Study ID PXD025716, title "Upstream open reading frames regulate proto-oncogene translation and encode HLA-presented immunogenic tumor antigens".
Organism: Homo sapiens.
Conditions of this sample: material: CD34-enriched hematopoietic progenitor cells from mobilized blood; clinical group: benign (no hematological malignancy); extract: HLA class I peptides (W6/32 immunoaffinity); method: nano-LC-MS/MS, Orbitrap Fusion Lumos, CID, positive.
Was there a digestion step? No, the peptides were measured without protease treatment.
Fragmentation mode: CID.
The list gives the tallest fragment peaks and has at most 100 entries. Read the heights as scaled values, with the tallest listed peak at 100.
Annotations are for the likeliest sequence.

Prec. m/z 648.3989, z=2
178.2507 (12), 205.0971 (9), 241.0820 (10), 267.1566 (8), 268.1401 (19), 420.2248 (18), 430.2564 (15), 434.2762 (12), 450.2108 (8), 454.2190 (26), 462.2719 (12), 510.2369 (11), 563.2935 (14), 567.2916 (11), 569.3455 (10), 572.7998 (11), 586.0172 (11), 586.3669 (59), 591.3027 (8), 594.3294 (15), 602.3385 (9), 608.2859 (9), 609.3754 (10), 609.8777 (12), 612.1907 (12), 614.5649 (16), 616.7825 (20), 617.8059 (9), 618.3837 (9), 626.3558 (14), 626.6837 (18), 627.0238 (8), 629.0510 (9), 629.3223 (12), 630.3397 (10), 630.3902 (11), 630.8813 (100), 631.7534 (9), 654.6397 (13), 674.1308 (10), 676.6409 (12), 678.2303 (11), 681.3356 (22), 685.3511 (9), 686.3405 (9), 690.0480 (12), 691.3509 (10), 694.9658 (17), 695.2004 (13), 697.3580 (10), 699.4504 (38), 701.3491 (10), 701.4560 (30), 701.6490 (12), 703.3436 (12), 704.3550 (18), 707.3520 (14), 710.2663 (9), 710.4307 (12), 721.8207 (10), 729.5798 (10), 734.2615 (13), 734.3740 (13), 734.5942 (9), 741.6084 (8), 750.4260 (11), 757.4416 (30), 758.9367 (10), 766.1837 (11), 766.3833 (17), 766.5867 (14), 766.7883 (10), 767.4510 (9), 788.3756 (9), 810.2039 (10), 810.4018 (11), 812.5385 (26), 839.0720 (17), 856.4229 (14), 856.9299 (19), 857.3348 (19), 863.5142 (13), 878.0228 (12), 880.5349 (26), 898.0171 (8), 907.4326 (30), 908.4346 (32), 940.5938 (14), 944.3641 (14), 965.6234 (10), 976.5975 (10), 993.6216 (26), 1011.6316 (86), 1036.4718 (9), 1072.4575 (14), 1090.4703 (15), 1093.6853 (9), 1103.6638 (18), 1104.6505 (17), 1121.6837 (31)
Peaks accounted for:
586.37	y_5
699.45	y_6
812.54	y_7
940.59	y_8
1011.63	y_9
710.43	b_6
767.45	b_7
880.53	b_8
993.62	b_9
1121.68	b_10
569.35	y_5-NH3
267.16	b_2-H2O
268.14	b_2-NH3
750.43	b_7-NH3
863.51	b_8-NH3
976.60	b_9-NH3
1103.66	b_10-H2O
1104.65	b_10-NH3
965.62	a_9
1093.69	a_10
First choice: QRAQLLGLIQR (0.99)
Theoretical neutral mass: 1294.7834 Da
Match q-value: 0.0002
Precursor neutral mass: 1294.783 Da
Residues the ladder does not order: Q1-R2